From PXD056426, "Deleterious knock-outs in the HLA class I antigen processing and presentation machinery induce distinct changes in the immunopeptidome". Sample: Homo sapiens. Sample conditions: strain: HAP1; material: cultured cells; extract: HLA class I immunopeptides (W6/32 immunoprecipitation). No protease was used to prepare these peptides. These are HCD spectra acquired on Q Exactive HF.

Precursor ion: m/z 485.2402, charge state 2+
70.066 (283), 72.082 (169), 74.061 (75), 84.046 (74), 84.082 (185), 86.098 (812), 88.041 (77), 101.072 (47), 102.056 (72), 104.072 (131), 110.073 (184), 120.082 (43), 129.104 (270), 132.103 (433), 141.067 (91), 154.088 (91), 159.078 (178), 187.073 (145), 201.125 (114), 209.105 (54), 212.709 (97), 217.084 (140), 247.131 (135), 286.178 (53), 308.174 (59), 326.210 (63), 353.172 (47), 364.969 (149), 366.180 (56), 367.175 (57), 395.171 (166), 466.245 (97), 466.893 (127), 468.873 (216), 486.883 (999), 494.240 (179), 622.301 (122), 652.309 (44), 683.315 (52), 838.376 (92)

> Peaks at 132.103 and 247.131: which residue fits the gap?
The two peaks differ by 115.028; this matches aspartate (D), residue mass 115.027.

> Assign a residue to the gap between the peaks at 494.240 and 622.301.
Peak-to-peak difference 128.061; matches glutamine (Q), residue mass 128.059.

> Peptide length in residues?
9 residues in total.

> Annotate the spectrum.
* 132.103 = y1
* 247.131 = y2
* 187.073 = b2
* 395.171 = b4
* 494.240 = b5
* 622.301 = b6
* 838.376 = b8
* 353.172 = b7-H2O++
* 159.078 = a2
* 367.175 = a4
* 466.245 = a5
* 209.105 = int. AH
* 217.084 = int. TD
* 308.174 = int. AHV
* 72.082 = immonium V
* 74.061 = immonium T
* 84.046 = immonium E-H2O
* 86.098 = immonium L/I
* 88.041 = immonium D
* 101.072 = immonium Q
* 102.056 = immonium E
* 110.073 = immonium H

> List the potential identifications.
GEAHVQTDI 0.99